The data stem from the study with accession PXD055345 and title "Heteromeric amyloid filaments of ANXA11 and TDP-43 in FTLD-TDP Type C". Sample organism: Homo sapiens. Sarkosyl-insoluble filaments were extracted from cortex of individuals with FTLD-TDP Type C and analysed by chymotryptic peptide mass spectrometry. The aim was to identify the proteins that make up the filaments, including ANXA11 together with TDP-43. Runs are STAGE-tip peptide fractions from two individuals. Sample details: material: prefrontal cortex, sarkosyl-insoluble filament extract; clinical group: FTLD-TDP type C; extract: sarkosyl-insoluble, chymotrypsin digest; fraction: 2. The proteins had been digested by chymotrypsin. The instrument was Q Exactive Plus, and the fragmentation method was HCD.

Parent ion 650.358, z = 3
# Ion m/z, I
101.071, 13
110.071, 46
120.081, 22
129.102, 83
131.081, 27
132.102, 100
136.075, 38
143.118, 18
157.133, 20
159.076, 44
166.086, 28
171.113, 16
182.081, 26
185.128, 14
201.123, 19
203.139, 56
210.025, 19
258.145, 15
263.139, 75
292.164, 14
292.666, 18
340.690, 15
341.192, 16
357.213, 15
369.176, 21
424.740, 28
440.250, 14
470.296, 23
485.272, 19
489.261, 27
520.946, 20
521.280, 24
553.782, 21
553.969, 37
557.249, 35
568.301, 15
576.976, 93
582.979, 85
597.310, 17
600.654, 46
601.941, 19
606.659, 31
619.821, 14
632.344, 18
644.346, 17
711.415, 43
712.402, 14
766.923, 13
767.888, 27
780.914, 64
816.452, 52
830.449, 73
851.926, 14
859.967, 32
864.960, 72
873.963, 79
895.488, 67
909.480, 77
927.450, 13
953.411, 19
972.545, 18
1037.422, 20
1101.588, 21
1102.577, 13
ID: NRVVLEHEEVRAGAVSAL
Assignment confidence: 90%
Alternatives: none
Chemical formula: C83H141N27O27; Explained intensity: 37%; Cleavages seen: 8 of 17; Protein: Coatomer subunit gamma-1 (COPG1, Q9Y678); Organism: Homo sapiens; Precursor neutral mass: 1948.052 Da; Stretches of unproven order: N1-E6, V10-A14
Assigned peaks: 110.071 imm(H), 132.102 y1, 185.128 y2-H2O, 203.139 y2, 258.145 int(AVS), 424.740 b7(2+), 489.261 b8(2+), 553.782 b9(2+), 619.821 y12(2+), 644.346 prec-H2O(3+), 711.415 b6, 780.914 b14(2+), 830.449 b15(2+), 864.960 b16-H2O(2+), 873.963 b16(2+), 909.480 b17(2+), 972.545 y10, 1101.588 y11